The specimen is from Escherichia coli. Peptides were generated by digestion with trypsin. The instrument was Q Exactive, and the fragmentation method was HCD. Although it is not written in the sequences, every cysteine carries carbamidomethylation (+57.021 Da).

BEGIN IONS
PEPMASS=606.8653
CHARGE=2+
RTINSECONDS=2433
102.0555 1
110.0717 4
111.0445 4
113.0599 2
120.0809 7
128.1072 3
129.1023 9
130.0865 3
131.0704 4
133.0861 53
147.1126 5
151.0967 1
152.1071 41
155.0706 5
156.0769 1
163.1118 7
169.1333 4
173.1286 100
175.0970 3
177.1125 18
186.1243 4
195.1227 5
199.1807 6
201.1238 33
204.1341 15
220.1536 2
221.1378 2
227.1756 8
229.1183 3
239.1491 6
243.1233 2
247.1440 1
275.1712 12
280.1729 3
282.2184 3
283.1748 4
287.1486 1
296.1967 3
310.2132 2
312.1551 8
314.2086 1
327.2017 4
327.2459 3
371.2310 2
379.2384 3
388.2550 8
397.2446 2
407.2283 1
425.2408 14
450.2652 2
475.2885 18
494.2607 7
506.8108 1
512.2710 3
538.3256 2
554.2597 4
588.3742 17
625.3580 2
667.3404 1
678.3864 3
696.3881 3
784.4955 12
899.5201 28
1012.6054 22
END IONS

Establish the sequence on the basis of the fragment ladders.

Neutral mass 1211.716 Da (precursor m/z 606.8653, 2+).

y series, read from the C-terminus, beginning at water plus a proton (19.018):
y1 147.1126: +128.0948 = K
y2 204.1341: +57.0215 = G
y3 275.1712: +71.0371 = A
y4 388.2550: +113.0838 = L/I
y5 475.2885: +87.0335 = S
y6 588.3742: +113.0857 = L/I
y(n) 784.4955: +196.1213 = perhaps P + V (order unknown)
y(n) 899.5201: +115.0246 = D
y(n) 1012.6054: +113.0853 = L/I
MH+ exceeds the last y ion by 200.12, corresponding to perhaps L/I + S, or T + V (order unknown)

From a start of one proton (1.007), the b ions read from the N-terminal end:
b2 201.1238: +200.1165 = perhaps L/I + S, or T + V (order unknown)
b3 314.2086: +113.0848 = L/I
b(n) 625.3580: +311.1494 = a gap of unknown composition

These steps get as far as [200.1165]LD[196.1213]LSLAGK, leaving the gaps open. Mass does not tell L from I, so L stands for either.

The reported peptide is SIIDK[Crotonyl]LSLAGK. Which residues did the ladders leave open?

- SI: calculated 200.116, observed 200.1165
- K[Crotonyl]: calculated 196.121, observed 196.1213
Peptide mass: 1211.713 Da (calculated).

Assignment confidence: almost certain, 99%
Assignments: {"147.1126": "y1 +K", "204.1341": "y2 +G", "275.1712": "y3 +A", "388.2550": "y4 +L", "475.2885": "y5 +S", "588.3742": "y6 +L", "784.4955": "y7 +K[Crotonyl]", "899.5201": "y8 +D", "450.2652": "y8^2+", "1012.6054": "y9 +I", "506.8108": "y9^2+", "201.1238": "b2 +SI", "314.2086": "b3 +I", "625.3580": "b5 +DK[Crotonyl]", "129.1023": "y1-H2O", "130.0865": "y1-NH3", "186.1243": "y2-H2O", "371.2310": "y4-NH3", "296.1967": "b3-H2O", "173.1286": "a2", "199.1807": "int(II-CO)", "227.1756": "int(II)", "229.1183": "int(ID)", "282.2184": "int(K[Crotonyl]L-CO)", "310.2132": "int(K[Crotonyl]L)", "312.1551": "int(DK[Crotonyl])", "397.2446": "int(K[Crotonyl]LS)", "425.2408": "int(IDK[Crotonyl])", "512.2710": "int(DK[Crotonyl]LS)", "538.3256": "int(IIDK[Crotonyl])"}